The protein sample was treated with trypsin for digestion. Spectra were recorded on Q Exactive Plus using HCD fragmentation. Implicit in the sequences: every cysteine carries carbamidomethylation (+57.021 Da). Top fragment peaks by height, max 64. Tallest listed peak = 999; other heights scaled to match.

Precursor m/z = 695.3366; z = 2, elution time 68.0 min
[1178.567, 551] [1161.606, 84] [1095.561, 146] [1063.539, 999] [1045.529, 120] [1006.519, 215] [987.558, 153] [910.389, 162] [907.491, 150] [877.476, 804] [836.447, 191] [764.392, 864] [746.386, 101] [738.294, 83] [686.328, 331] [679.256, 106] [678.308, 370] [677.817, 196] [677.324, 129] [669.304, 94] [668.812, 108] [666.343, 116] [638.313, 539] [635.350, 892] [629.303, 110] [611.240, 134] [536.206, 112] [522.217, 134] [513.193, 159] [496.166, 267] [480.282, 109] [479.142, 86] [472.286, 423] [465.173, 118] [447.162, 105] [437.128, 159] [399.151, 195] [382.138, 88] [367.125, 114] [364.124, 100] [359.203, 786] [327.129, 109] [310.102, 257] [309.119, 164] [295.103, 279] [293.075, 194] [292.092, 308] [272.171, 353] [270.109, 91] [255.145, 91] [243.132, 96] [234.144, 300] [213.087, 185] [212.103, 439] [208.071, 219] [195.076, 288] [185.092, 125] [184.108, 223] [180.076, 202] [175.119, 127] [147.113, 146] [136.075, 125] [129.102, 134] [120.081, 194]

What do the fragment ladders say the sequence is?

The precursor sits at m/z 695.3366 with charge 2+, so the neutral mass is 1388.659 Da.

y series, read from the C-terminus, starting from water plus a proton (19.018):
y1 175.119: +156.101 = R
y2 272.171: +97.052 = P
y3 359.203: +87.032 = S
y4 472.286: +113.083 = L/I
y5 635.350: +163.064 = Y
y6 764.392: +129.042 = E
y7 877.476: +113.084 = L/I
y8 1006.519: +129.043 = E
y9 1063.539: +57.020 = G
y10 1178.567: +115.028 = D
From the last y ion to the intact peptide (MH+): 211.10 = maybe N + P; order not shown

b series, read from the N-terminus, starting from a proton (1.007):
b2 212.103: +211.096 = maybe N + P; order not shown
b3 327.129: +115.026 = D
b? 513.193: +186.064 = maybe W, or A + D, or E + G; order not shown

Sequence with mass gaps: (211.096 Da)DGELEYLSPR. Mass does not tell L from I, so L stands for either.

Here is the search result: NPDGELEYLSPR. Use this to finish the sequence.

The gap of 211.096 is NP, calculated 211.096.
Its calculated mass is 1388.657 Da, and the precursor gives 1388.659.

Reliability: 99%
Peak identities: y1 175.119, y2 272.171, y3 359.203, y4 472.286, y5 635.350, y6 764.392, y7 877.476, y8 1006.519, y9 1063.539, y10 1178.567, y11^2 638.313, b2 212.103, b3 327.129, b5 513.193, y2-NH3 255.145, y6-H2O 746.386, y9-H2O 1045.529, y11-H2O^2 629.303, b2-NH3 195.076, b3-H2O 309.119, b3-NH3 310.102, b4-NH3 367.125, b5-NH3 496.166, b7-NH3 738.294, a2 184.108, prec-H2O^2 686.328, int. SP 185.092, int. PD 213.087, int. EL 243.132, int. PDG 270.109, int. PDGE 399.151, imm(Y) 136.075